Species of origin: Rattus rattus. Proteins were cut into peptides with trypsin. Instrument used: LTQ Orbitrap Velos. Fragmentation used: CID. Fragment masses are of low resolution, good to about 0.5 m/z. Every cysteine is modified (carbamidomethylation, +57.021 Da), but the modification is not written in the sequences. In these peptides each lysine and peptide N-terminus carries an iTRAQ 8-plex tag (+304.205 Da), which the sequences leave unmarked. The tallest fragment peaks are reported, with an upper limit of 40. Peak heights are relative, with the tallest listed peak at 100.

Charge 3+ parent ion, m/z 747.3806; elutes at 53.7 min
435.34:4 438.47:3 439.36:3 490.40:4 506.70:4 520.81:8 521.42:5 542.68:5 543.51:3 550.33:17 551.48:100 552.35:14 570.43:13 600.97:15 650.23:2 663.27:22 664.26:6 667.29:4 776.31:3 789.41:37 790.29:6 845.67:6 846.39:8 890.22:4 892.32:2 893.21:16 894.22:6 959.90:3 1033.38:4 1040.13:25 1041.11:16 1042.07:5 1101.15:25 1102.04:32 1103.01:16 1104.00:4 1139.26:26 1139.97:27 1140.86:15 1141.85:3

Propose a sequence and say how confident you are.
{"NASGDSGFVPNNILDIM[Oxidation]R": "very high"}

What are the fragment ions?
551.48 y9^2+, 789.41 b13^2+, 1139.26 b9, 1040.13 b8, 663.27 y5, 550.33 y4, 893.21 b7, 1041.11 b8 iso1, 600.97 y10^2+, 570.43 b9^2+, 664.26 y5 iso1, 894.22 b7 iso1, 1033.38 b17^2+, 890.22 y7, 776.31 y6, 959.90 b16^2+